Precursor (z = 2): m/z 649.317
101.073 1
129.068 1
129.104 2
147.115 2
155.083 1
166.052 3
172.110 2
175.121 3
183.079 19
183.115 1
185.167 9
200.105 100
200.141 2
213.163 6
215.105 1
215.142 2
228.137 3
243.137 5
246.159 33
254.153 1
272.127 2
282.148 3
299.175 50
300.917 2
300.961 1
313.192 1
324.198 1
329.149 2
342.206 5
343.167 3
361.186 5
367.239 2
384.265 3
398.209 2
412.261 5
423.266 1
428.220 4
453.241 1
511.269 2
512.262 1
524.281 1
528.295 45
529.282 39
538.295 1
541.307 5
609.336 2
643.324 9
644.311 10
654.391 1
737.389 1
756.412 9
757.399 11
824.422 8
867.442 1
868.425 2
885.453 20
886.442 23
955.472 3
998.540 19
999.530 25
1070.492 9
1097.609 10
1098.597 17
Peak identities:
- y9, 1070.492
- y7, 824.422
- b3, 228.137
- y8, 955.472
- b4, 343.167
- a3, 200.141
- y1, 147.115
- y5, 609.336
- y1-H2O, 129.104
- a2, 101.073
- b2, 129.068
- y6, 737.389
- y3, 423.266
- y4, 538.295
Candidate sequences:
1. AGVDMSQADYLK (prob. 0.90)
PTMs: none | Calculated mass: 1296.6020 Da
Further peaks fit a co-eluting peptide: AQVIEIDPANAR (2+), giving y1 175.121, b2 200.105, y2 246.159, b3 299.175, b4 412.261, y5 528.295, b5 541.307, y6 643.324, b6 654.391, y7 756.412, y8 885.453, y9 998.540, y10 1097.609

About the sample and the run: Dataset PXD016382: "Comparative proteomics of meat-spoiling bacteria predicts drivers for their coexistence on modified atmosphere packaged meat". The sample: material: bacterial cells; medium: meat simulation medium; time: exponential growth phase. Digest: trypsin. How were the spectra acquired? On Q Exactive HF-X, using HCD.